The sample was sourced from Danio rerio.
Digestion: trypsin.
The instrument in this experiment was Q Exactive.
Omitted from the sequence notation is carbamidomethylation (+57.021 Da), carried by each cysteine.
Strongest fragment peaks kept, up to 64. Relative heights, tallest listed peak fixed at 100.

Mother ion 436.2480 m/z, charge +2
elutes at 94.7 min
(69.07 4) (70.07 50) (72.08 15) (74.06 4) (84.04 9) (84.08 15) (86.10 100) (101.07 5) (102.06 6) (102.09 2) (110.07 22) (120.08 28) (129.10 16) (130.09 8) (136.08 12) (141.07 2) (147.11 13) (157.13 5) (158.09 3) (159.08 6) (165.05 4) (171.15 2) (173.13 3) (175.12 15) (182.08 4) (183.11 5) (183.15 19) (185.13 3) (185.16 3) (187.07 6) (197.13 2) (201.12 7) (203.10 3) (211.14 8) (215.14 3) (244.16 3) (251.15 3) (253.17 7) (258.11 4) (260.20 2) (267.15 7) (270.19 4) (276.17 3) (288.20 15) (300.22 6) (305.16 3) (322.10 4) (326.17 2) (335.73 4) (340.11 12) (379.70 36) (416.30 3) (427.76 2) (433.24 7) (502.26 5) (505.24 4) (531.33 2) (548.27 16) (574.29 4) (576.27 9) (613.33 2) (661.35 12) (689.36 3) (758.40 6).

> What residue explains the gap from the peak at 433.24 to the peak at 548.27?
The difference is 115.03, which corresponds to aspartate (D), residue mass 115.03.

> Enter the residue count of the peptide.
It has 9 residues.

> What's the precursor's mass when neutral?
It is 870.481 Da, since (m/z − 1.00728) × 2 gives that value.

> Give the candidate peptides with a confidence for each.
IPLDGTGAK
Match confidence: 0.99

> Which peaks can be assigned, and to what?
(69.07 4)[?] (70.07 50)[immonium P] (72.08 15)[?] (74.06 4)[immonium T] (84.04 9)[?] (84.08 15)[immonium K-NH3] (86.10 100)[immonium L/I] (101.07 5)[?] (102.06 6)[?] (102.09 2)[?] (110.07 22)[?] (120.08 28)[?] (129.10 16)[y1-H2O] (130.09 8)[y1-NH3] (136.08 12)[?] (141.07 2)[int. GT-H2O] (147.11 13)[y1] (157.13 5)[?] (158.09 3)[?] (159.08 6)[int. GT] (165.05 4)[?] (171.15 2)[?] (173.13 3)[?] (175.12 15)[?] (182.08 4)[?] (183.11 5)[?] (183.15 19)[a2] (185.13 3)[?] (185.16 3)[?] (187.07 6)[?] (197.13 2)[?] (201.12 7)[y2-NH3] (203.10 3)[?] (211.14 8)[b2] (215.14 3)[?] (244.16 3)[?] (251.15 3)[?] (253.17 7)[?] (258.11 4)[?] (260.20 2)[?] (267.15 7)[?] (270.19 4)[?] (276.17 3)[?] (288.20 15)[?] (300.22 6)[?] (305.16 3)[?] (322.10 4)[?] (326.17 2)[int. PLD] (335.73 4)[?] (340.11 12)[?] (379.70 36)[y8++] (416.30 3)[?] (427.76 2)[?] (433.24 7)[y5] (502.26 5)[?] (505.24 4)[?] (531.33 2)[?] (548.27 16)[y6] (574.29 4)[?] (576.27 9)[?] (613.33 2)[?] (661.35 12)[y7] (689.36 3)[?] (758.40 6)[y8].

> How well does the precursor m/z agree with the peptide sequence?
From the calculated m/z, 436.2478, an error of +0.4 ppm follows.

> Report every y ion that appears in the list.
y1, y5, y6, y7 and y8.